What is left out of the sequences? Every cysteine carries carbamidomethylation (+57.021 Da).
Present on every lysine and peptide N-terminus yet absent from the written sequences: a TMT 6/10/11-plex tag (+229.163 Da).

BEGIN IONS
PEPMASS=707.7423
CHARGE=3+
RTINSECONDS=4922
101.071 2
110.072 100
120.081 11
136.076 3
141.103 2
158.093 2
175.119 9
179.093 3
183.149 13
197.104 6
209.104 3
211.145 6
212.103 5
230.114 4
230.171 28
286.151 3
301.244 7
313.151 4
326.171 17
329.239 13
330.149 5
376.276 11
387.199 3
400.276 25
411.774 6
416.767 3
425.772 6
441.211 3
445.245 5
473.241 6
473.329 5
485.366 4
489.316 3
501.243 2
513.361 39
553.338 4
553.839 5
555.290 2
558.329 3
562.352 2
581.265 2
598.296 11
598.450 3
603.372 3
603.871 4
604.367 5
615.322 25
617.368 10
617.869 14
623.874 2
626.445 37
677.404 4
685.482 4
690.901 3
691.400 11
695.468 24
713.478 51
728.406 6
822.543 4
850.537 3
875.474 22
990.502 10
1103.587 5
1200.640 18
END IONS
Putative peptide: VALLSHAPLDFLPNTQR - near certain, 99%
Modified residues: only the fixed ones; Elemental formula: C94[13C]4H158N25[15N]O26; Calculated monoisotopic mass: 2120.1945 Da; Error: +5.0 ppm; Matched intensity: 82%; Bonds covered: 13 of 16; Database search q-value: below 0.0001; From protein: Collagen alpha-6(VI) chain (Col6a6, Q8C6K9); Organism: Mus musculus
Interpreted peaks:
- y1, 175.119
- y5, 615.322
- y6, 728.406
- y7, 875.474
- y8, 990.502
- y9, 1103.587
- y10, 1200.640
- b1, 329.239
- b2, 400.276
- b3, 513.361
- b4, 626.445
- b5, 713.478
- b6, 850.537
- b6²⁺, 425.772
- b10²⁺, 623.874
- y1-NH3, 158.093
- y2-NH3, 286.151
- y3-NH3, 387.199
- y4-NH3, 501.243
- y5-NH3, 598.296
- b5-H2O, 695.468
- b6-H2O²⁺, 416.767
- a1, 301.244
- a3, 485.366
- a4, 598.450
- a5, 685.482
- a6, 822.543
- internal PL-CO, 183.149
- internal HA, 209.104
- internal PL, 211.145
- internal PN, 212.103
- internal TQ, 230.114
- internal PNT, 313.151
- internal PLD, 326.171
- internal PNTQ, 441.211
- internal PLDF, 473.241
- immonium Q, 101.071
- immonium H, 110.072
- immonium F, 120.081
- intact tag, 230.171

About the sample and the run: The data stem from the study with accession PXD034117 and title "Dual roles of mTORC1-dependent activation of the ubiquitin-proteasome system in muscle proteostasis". The biological source of the sample is Mus musculus. Experimental condition: material: skeletal muscle. Digest: trypsin. Which instrument? Q Exactive HF.